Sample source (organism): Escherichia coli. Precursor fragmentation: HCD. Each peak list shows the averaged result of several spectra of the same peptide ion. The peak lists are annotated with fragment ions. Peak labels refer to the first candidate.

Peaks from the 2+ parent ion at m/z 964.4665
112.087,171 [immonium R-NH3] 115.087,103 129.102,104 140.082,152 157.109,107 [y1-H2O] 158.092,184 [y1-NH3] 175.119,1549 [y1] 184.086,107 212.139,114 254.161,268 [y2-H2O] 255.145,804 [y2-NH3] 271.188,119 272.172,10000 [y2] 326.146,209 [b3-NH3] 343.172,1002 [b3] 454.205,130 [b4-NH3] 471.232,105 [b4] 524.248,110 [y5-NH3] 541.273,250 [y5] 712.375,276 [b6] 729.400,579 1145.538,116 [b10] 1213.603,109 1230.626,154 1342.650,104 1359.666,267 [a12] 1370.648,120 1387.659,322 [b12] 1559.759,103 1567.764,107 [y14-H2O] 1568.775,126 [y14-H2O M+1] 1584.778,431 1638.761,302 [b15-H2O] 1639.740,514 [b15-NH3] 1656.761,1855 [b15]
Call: RADQIQW[Dioxidation]SAGIEPGDPR
Confidence in the match: 0.90
Chemical formula: C81H126N26O29
Calculated monoisotopic mass: 1926.9184 Da
Source protein: Isocitrate lyase (aceA, P0A9G6)
Location: 130-146
Taxon: Escherichia coli
Order not shown by the fragments: R1-D3, I5-Q6, W7-G10, I11-E12, P13-D15